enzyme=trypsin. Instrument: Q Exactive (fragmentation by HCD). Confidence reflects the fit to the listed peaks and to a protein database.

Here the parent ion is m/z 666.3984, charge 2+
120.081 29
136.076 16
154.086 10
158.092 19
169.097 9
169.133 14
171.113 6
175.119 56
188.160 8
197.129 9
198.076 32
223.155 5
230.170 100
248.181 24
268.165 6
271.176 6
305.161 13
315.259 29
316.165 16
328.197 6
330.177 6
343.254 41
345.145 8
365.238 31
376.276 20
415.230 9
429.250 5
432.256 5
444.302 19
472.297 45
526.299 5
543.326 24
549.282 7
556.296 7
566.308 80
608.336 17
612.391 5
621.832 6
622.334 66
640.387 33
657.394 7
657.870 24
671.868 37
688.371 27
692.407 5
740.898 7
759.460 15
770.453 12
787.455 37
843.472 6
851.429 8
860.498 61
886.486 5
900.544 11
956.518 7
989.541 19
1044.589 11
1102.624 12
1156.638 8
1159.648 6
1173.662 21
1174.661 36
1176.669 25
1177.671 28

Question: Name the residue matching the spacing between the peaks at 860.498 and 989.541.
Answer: The interval measures 129.043 and matches glutamate (E), residue mass 129.043.

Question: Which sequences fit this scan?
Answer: (tmt)-LEPAFLSGLR (99%)

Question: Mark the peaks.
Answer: [(175.119, "y1"), (432.256, "y4"), (692.407, "y6"), (860.498, "y8"), (989.541, "y9"), (343.254, "b1"), (472.297, "b2"), (640.387, "b4"), (787.455, "b5"), (900.544, "b6"), (1044.589, "b8"), (158.092, "y1-NH3"), (271.176, "y2-NH3"), (328.197, "y3-NH3"), (415.230, "y4-NH3"), (843.472, "y8-NH3"), (315.259, "a1"), (444.302, "a2"), (612.391, "a4"), (759.460, "a5"), (657.394, "precursor-H2O²⁺"), (316.165, "int. PAF"), (429.250, "int. PAFL"), (120.081, "imm(F)"), (230.170, "cleaved tag")]

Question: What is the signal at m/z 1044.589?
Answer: m/z 1044.589 corresponds to b8, i.e. the first 8 residues (LEPAFLSG), charge 1+.

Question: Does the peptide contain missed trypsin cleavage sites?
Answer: No site was missed.